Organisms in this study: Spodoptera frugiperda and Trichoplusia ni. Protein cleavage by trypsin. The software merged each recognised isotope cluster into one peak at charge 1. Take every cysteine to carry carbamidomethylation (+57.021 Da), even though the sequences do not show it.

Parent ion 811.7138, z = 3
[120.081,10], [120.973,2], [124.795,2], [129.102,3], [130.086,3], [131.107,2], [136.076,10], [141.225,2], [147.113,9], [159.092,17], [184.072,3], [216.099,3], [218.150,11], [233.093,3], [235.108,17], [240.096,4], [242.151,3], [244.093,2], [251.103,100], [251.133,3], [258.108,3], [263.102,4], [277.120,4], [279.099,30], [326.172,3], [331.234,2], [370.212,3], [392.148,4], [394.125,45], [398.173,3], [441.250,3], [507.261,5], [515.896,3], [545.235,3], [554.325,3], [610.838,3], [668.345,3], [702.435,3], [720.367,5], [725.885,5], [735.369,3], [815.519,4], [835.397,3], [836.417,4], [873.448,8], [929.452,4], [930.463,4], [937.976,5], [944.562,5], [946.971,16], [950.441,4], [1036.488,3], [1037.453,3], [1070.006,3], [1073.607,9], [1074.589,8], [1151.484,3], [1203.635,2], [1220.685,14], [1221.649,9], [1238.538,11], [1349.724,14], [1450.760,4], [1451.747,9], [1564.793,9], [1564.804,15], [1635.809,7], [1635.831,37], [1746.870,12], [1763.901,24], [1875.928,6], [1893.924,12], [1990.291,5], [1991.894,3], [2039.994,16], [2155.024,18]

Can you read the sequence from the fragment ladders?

Precursor m/z 811.7138 at 3+ works out to 2432.120 Da neutral mass.

y series | from C-terminus | start H2O + H+ (19.018):
y1 147.113: +128.095 = K
y2 218.150: +71.037 = A
y3 331.234: +113.084 = L/I
y ion 702.435: +371.201 = residues left unassigned
y ion 815.519: +113.084 = L/I
y ion 944.562: +129.043 = E
y ion 1073.607: +129.045 = E
y ion 1220.685: +147.078 = F
y ion 1349.724: +129.039 = E
y ion 1450.760: +101.036 = T
y ion 1564.793: +114.033 = N
y ion 1635.831: +71.038 = A
y ion 1763.901: +128.070 = Q
y ion 2039.994: +276.093 = possibly E + F, or E + M(+15.99) (order not shown)
y ion 2155.024: +115.030 = D
From: last y ion; to: whole peptide (MH+); difference: 278.10 = possibly D + Y, or F + M (order not shown)

b ladder (N-terminus first), start = proton (1.007):
b2 279.099: +278.092 = possibly D + Y, or F + M, or M + M(+15.99) (order not shown)
b3 394.125: +115.026 = D

Putting the steps together: <gap 278.092>D<gap 276.093>QANTEFEEL<gap 371.201>LAK. This is not a full sequence. Any L could be I.

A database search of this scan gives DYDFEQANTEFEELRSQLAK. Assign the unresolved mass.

Gap 278.092 -> DY (278.090)
Gap 276.093 -> FE (276.111)
Gap 371.201 -> RSQ (371.192)
Peptide mass: 2432.113 Da (calculated).

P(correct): 0.99
Annotation: 120.081 Imm-F; 129.102 y1-H2O; 130.086 y1-NH3; 136.076 Imm-Y; 147.113 y1; 216.099 int NT; 218.150 y2; 235.108 int DF-CO; 240.096 int EQ-H2O; 242.151 int QL; 251.103 a2; 258.108 int EQ; 263.102 int DF; 277.120 int FE; 279.099 b2; 331.234 y3; 392.148 int DFE; 394.125 b3; 610.838 y10++; 702.435 y6; 725.885 y12++; 815.519 y7; 873.448 y15-H2O++; 937.976 y16-H2O++; 944.562 y8; 946.971 y16++; 1073.607 y9; 1203.635 y10-NH3; 1220.685 y10; 1349.724 y11; 1450.760 y12; 1564.793 y13; 1635.831 y14; 1746.870 y15-NH3; 1763.901 y15; 1875.928 y16-NH3; 2039.994 y17; 2155.024 y18